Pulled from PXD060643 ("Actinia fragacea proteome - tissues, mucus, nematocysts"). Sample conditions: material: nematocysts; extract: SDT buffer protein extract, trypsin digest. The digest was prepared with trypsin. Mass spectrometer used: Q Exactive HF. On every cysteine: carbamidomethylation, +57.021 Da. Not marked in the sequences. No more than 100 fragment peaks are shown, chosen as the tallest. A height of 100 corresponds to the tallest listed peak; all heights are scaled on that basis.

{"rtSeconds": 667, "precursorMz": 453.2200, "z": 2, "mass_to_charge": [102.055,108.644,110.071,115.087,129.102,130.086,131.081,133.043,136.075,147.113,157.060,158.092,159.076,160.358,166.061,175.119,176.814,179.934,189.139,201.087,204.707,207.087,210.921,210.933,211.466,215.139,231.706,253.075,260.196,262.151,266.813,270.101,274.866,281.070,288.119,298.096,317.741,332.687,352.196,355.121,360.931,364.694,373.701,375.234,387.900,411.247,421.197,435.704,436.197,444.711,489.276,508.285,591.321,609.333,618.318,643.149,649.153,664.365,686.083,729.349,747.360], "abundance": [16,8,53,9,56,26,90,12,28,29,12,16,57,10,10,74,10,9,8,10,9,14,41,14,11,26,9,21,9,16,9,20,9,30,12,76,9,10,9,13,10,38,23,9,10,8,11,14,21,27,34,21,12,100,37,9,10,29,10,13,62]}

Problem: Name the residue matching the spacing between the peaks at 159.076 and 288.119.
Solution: It works out to 129.043, which fits glutamate (E) (residue mass 129.043).

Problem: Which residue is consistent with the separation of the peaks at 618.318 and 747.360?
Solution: The gap equals 129.042 and corresponds to glutamate (E), which has a residue mass of 129.043.

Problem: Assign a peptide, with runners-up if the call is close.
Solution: SAEENLSR
How sure: 99%

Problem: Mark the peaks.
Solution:
- 175.119: y1+
- 262.151: y2+
- 375.234: y3+
- 489.276: y4+
- 618.318: y5+
- 747.360: y6+
- 159.076: b2+
- 288.119: b3+
- 158.092: y1-NH3+
- 729.349: y6-H2O+
- 131.081: a2+
- 102.055: Imm-E

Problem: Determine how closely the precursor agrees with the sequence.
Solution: Since the calculated m/z is 453.2198, the error works out to +0.5 ppm.